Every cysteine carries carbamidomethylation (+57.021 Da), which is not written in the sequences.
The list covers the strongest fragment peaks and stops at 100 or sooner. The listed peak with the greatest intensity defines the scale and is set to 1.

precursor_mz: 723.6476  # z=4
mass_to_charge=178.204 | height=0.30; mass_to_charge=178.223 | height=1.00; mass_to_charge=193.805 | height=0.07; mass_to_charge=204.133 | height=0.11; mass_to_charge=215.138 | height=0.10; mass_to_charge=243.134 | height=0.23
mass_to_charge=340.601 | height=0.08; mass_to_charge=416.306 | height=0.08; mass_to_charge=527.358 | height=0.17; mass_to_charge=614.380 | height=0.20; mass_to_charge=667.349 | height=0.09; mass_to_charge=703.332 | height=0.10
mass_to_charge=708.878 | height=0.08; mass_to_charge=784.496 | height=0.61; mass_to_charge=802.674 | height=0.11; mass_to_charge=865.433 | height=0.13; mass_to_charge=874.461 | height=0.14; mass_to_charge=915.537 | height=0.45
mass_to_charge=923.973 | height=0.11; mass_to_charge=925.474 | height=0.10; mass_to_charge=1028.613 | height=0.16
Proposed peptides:
1. ELVSDANQHVK[+114.0429]SALASVIMGLSPILGK, probability 90%
Monoisotopic mass: 2890.5586 Da; Backbone bonds with an ion: 7 of 26; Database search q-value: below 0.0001; Protein match: Serine/threonine-protein phosphatase 2A 65 kDa regulatory subunit A alpha isoform (PPP2R1A, P30153); Position in protein: 332-358; Taxon: Homo sapiens; Measured neutral mass: 2890.561 Da; Order not fixed by the main ion series: E1-L2, V3-V17, G20-L21, P23-L25, G26-K27
Matched peaks: 784.496 y8, 915.537 y9, 243.134 b2, 614.380 y6, 527.358 y5, 1028.613 y10, 204.133 y2, 923.973 b17-NH3++, 215.138 a2, 703.332 b12-NH3++

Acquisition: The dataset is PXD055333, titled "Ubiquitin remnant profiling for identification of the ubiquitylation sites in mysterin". Sample species: Homo sapiens. The study maps ubiquitylation sites in the ubiquitin ligase mysterin by ubiquitin remnant (K-ε-GG) profiling. HEK293T cells transiently expressed FLAG-tagged wild-type mysterin or its RING finger, RZ finger, ATPase, or combined mutants, or an empty mock control, each in duplicate. Sample conditions: strain: HEK293T; material: cells; genotype: mysterin RING finger mutant (H4014N) overexpression; extract: K-ε-GG ubiquitin remnant peptide enrichment. Cleavage enzyme: trypsin. The spectra come from Orbitrap Fusion Lumos, and fragmentation was by HCD.